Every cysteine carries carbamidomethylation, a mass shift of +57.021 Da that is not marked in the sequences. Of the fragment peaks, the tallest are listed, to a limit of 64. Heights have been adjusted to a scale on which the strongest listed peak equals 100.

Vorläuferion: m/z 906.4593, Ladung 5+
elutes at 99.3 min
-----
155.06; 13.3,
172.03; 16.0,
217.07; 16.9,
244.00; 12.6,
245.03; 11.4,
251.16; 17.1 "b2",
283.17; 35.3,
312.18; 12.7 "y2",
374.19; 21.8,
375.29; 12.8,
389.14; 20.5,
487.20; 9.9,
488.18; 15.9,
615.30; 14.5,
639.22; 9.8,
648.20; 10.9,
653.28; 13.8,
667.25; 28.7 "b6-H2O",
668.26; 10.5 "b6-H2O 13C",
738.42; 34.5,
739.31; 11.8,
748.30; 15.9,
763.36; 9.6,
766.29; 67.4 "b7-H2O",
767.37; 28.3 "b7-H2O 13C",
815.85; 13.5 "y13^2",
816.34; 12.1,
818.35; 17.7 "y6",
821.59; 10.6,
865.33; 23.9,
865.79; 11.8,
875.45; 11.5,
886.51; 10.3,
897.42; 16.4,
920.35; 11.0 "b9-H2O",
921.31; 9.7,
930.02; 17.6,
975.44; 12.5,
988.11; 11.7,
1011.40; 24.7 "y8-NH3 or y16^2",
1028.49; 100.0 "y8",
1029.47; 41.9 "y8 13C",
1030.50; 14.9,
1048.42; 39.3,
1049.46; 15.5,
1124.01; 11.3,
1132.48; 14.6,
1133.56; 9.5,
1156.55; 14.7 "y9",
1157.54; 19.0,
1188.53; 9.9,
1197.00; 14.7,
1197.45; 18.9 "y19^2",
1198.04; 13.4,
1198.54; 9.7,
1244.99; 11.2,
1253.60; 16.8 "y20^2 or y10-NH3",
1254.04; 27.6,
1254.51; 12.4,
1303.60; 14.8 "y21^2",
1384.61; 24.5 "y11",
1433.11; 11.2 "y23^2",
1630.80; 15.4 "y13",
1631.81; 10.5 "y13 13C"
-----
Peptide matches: {"LHTDAFVPGQ(-17.03)PFELQFLVLENEYQVFVNNKPICQFAHR": "20%", "LHTDAFVPGQPFELQ(-17.03)FLVLENEYQVFVNNKPICQFAHR": "10%", "another sequence or form": "70%"}
Too few site-determining ions to place the modification firmly.
Measured neutral mass: 4527.260 Da

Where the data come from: Protein digestion was performed with trypsin. For these spectra the fragmentation method was HCD. Fragments were measured at unit resolution, so match them within 0.5 m/z.